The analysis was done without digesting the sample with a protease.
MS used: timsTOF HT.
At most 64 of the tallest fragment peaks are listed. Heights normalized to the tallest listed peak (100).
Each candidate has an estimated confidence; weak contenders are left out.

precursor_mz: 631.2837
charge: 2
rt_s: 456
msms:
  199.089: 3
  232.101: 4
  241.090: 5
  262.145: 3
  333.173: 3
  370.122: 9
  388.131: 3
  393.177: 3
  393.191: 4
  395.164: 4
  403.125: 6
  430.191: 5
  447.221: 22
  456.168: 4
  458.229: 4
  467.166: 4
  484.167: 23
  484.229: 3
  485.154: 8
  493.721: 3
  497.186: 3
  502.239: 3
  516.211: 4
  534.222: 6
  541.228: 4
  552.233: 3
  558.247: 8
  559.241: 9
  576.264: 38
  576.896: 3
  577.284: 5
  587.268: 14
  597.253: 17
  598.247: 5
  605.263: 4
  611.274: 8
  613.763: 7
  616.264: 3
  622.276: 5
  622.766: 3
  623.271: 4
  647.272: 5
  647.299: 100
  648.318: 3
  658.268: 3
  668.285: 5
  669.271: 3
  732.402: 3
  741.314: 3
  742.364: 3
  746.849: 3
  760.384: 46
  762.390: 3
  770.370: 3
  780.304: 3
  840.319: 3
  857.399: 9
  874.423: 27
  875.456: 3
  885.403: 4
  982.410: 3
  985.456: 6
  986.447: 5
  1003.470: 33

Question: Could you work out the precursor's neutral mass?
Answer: Using (m/z − 1.00728) × 2, the mass is 1260.553 Da.

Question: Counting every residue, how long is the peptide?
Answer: The peptide has 11 residues.

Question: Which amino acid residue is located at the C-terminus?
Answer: Residue: lysine (K).

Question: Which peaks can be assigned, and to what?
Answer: {"333.17": "y3+", "370.12": "b3-H2O+", "388.13": "b3+", "430.19": "y4-NH3+", "447.22": "y4+", "484.17": "b4-H2O+", "485.15": "b4-NH3+", "493.72": "y9-NH3++", "502.24": "y9++", "558.25": "y5-H2O+", "559.24": "y5-NH3+", "576.26": "y5+", "597.25": "b5-H2O+", "622.28": "parent-H2O++", "622.77": "parent-NH3++", "647.30": "y6+", "668.29": "b6-H2O+", "669.27": "b6-NH3+", "742.36": "y7-H2O+", "760.38": "y7+", "857.40": "y8-NH3+", "874.42": "y8+", "982.41": "b9-H2O+", "985.46": "y9-H2O+", "986.45": "y9-NH3+", "1003.47": "y9+"}

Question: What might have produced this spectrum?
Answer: EEENLAENADK (confidence 99%)